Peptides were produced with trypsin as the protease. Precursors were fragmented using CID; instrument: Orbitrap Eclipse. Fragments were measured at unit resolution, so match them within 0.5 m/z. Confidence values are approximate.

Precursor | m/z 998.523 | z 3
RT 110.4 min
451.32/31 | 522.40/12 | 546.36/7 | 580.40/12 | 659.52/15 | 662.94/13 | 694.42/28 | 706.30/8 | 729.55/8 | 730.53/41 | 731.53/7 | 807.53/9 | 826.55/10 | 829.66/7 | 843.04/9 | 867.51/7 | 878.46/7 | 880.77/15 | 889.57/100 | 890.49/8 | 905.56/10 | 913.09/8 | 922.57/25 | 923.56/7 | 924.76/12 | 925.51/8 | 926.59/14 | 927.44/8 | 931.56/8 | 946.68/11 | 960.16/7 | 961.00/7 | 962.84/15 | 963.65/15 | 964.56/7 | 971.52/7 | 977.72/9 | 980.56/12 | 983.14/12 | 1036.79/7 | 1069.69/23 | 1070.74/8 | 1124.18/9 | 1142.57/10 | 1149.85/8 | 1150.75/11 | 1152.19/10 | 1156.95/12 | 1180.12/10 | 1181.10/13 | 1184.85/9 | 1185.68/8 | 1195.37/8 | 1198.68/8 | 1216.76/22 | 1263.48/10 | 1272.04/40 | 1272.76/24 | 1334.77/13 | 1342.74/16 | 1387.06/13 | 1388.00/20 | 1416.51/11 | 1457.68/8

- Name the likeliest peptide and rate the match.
  [TMTpro]-QILAPVEESAC[Carbamidomethyl]QFFFDLNEK[TMTpro] (high, 99%)

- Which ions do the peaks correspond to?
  {"889.57": "b13++", "730.53": "b4", "1272.04": "b19++", "451.32": "y1", "694.42": "y3", "922.57": "y5", "1069.69": "y6", "1216.76": "y7", "1342.74": "b10", "659.52": "b3", "926.59": "b6", "662.94": "b10-H2O++", "580.40": "y2", "1150.75": "b17++", "905.56": "y12++ or y5-NH3", "826.55": "y10++", "1184.85": "b8", "807.53": "y4", "927.44": "b6 isotope", "1070.74": "y6 isotope", "1185.68": "b8 isotope", "1036.79": "b15++", "923.56": "y5 isotope", "731.53": "b4 isotope", "546.36": "b2"}

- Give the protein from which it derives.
  CWF19-like protein 1 (CWF19L1, Q69YN2), residues 278 to 297.

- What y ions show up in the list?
  y1, y2, y3, y4, y5, y6, y7 and y10.

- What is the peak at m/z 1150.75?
  Ion b17++ is the peak at m/z 1150.75: the first 17 residues (QILAPVEESACQFFFDL), charge 2+.